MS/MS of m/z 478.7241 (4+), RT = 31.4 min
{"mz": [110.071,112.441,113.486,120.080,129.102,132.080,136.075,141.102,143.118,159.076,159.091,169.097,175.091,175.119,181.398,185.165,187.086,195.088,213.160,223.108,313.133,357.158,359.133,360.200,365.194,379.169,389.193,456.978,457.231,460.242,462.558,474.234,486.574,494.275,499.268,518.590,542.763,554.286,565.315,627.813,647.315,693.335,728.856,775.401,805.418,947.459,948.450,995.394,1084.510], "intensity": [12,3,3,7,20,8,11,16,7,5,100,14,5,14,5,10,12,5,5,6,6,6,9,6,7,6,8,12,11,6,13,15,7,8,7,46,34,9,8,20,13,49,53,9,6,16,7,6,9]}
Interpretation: DGWPAMGIHGDKSQQER (prob. 99%)
Mods: none
Elemental formula: C80H122N26O27S
Share of listed intensity explained: 69%
Observed mass: 1910.867 Da
Fragment ions: 175.119 y1 +R; 647.315 y5; 775.401 y6 +K; 947.459 y8 +GD; 474.234 y8++; 1084.510 y9 +H; 542.763 y9++; 627.813 y11++ +GI; 693.335 y12++ +M; 462.558 y12+++; 728.856 y13++ +A; 518.590 y14+++ +P; 389.193 y14++++; 359.133 b3 +DGW; 141.102 internal PA-CO; 169.097 internal PA; 195.088 internal HG; 357.158 internal PAMG; 365.194 internal GIHG; 110.071 imm(H); 159.091 imm(W)

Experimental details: Species of origin: Homo sapiens. Flag-Trap immunoprecipitation of JUNB-FLAG, on-bead reduction (DTT), alkylation (chloroacetamide), overnight Arg-C digestion, C18 desalting; nanoLC (Ultimate 3000, EASY-spray) coupled to Orbitrap Eclipse, label-free DDA. Recorded for this sample: strain: HAP1; material: cells; genotype: ADO knockout, transfected with JUNB-FLAG plasmid; health: chronic myelogenous leukemia derived cell line; treatment: non-targeting control siRNA; dose: 25 nM siRNA; medium: IMDM; extract: JUNB-FLAG immunoprecipitation (Flag-Trap), Arg-C digest. Note that the data were acquired on Orbitrap Eclipse with HCD fragmentation.